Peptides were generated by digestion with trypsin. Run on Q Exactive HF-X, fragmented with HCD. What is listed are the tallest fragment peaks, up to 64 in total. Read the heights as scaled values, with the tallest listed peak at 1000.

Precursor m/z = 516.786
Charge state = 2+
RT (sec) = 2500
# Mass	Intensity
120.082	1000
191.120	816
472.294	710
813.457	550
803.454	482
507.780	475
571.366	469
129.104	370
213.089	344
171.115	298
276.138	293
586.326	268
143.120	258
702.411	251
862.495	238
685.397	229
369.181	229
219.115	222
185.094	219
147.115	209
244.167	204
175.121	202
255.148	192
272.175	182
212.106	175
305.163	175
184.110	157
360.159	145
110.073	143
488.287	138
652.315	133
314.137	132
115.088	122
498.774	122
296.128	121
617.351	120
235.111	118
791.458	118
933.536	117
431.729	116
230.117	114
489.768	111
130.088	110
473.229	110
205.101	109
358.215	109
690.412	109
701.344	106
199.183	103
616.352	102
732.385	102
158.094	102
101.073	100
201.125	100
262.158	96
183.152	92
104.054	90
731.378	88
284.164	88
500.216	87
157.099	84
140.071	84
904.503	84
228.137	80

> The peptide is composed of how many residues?
The peptide is 9 residues long.

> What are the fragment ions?
175.121 -> y1 +R, 272.175 -> y2 +P, 472.294 -> y4 +SL, 571.366 -> y5 +V, 702.411 -> y6 +M, 803.454 -> y7 +T, 904.503 -> y8 +T, 230.117 -> b2 +QT, 158.094 -> y1-NH3, 255.148 -> y2-NH3, 228.137 -> y4-NH3++, 212.106 -> b2-H2O, 213.089 -> b2-NH3, 314.137 -> b3-NH3, 101.073 -> a1, 507.780 -> parent-H2O++, 104.054 -> immonium M

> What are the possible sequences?
QTTMVSLPR
Assignment confidence: firm, 99%
Likely co-fragmented peptide: VAATLETTVK, charge 2, m/z 516.81; its peaks: 147.115 -> y1, 171.115 -> b2, 690.412 -> y6, 791.458 -> y7, 862.495 -> y8, 933.536 -> y9